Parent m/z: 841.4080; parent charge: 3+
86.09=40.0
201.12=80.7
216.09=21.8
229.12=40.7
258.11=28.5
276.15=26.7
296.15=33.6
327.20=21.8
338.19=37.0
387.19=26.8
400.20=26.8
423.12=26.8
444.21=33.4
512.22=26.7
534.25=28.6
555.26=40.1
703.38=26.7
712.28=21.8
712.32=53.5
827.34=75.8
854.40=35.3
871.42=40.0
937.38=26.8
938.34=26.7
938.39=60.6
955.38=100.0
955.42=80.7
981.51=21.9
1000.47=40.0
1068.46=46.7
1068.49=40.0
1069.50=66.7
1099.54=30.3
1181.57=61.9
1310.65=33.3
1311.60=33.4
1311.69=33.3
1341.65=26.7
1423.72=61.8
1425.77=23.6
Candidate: DINTEQGQNVLEILQDC[Carbamidomethyl]FEEK
Probability: 0.90
Modifications: carbamidomethylation on C17
Monoisotopic mass: 2521.1642 Da
Source protein: Centromere protein C (CENPC, Q03188)
Organism: Homo sapiens
Stretches of unproven order: D1-I2, N3-T4, E5-E12, C17-E19, E20-K21
Matched peaks: 276.15 (y2), 712.28 (y5), 827.34 (y6), 955.38 (y7), 1068.46 (y8), 229.12 (b2), 444.21 (b4), 1341.65 (b12), 387.19 (y3-H2O), 534.25 (y4-H2O), 937.38 (y7-H2O), 938.34 (y7-NH3), 201.12 (a2), 86.09 (Imm-L/I)

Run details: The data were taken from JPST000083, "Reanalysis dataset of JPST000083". organism=Homo sapiens. Recorded for this sample: strain: 414C2 induced pluripotent stem cell line; material: cells. The peptides result from digestion with trypsin. Instrument = TripleTOF 5600.